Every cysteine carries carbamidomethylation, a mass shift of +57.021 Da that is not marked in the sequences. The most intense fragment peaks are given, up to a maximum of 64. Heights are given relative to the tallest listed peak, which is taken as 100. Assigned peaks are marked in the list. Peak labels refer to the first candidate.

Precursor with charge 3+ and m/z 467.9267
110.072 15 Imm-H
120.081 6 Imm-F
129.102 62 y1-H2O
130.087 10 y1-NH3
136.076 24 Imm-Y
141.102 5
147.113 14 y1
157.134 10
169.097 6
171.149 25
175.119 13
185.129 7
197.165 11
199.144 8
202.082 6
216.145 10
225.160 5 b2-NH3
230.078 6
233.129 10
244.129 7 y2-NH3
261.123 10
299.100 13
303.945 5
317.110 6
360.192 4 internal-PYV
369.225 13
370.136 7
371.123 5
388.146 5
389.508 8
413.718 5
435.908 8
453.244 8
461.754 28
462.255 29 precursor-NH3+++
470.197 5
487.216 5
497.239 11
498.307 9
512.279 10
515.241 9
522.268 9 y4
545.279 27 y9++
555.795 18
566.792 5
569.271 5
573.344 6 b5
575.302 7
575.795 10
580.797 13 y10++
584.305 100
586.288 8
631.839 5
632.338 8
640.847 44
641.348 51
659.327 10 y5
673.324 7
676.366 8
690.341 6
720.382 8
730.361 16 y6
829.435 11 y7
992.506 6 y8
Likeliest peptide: KIAPYVAHNFNK [near certain, 99%]
Modifications: none
Formula: C66H100N18O16
Calculated monoisotopic mass: 1400.7565 Da
Mass error: +1.3 ppm
Explained intensity: 32%
Bond coverage: 8 of 11
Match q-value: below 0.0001
Residues the ladder does not order: K1-I2, N9-N11

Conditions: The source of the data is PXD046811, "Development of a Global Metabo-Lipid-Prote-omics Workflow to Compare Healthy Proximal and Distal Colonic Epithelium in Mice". Sample: Mus musculus. Proximal and distal colonic epithelium of healthy wild-type mice were compared using a combined metabolomics, lipidomics and proteomics workflow. Each colon region was sampled from four mice in three biopsies each. The proteomics data are label-free. Sample conditions: genotype: wild type; health: healthy. Digestion: trypsin. Instrument and fragmentation method: Q Exactive HF-X, HCD.